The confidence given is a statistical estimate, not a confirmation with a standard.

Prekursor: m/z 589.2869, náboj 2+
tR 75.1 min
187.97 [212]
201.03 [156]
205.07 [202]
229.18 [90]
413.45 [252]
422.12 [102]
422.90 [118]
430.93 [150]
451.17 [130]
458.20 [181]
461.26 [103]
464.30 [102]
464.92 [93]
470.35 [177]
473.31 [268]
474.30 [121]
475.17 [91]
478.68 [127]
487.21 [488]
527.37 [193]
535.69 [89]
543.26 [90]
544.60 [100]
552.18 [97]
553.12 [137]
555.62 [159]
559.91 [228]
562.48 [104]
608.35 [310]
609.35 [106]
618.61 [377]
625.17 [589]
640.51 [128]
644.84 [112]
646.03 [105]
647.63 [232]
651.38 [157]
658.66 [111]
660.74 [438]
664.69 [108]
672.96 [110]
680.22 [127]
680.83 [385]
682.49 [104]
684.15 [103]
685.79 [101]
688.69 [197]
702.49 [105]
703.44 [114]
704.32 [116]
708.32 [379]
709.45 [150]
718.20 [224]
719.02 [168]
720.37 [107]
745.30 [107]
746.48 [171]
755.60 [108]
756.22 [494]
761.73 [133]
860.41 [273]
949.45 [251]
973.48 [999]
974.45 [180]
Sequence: DITKC[+57.0215]QNIW
Conf.: 0.99
Also possible: n/a
Modified residues: carbamidomethylation on C5; Calculated monoisotopic mass: 1176.5597 Da; Explained intensity: 26%; Cleavages seen: 5 of 8; Protein: Sterol 24-C-methyltransferase erg6 (erg6, O14321); Measured neutral mass: 1176.559 Da
Fragment matches: {"201.03": "a2", "205.07": "y1", "229.18": "b2", "458.20": "b4", "487.21": "b8++", "543.26": "y4-NH3", "720.37": "y5", "746.48": "b6", "860.41": "b7", "949.45": "y7", "973.48": "b8", "974.45": "b8 iso1"}

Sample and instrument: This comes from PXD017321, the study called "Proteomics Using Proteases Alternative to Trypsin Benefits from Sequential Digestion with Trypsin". Taxonomy: Schizosaccharomyces pombe OY26. Sample details: strain: oy26; material: whole cell lysate; extract: in-gel digest with AspN. Peptides were generated by digestion with Asp-N. For these measurements the instrument was LTQ Orbitrap Elite and fragmentation was done by CID. Fragment m/z values are accurate only to about 0.5.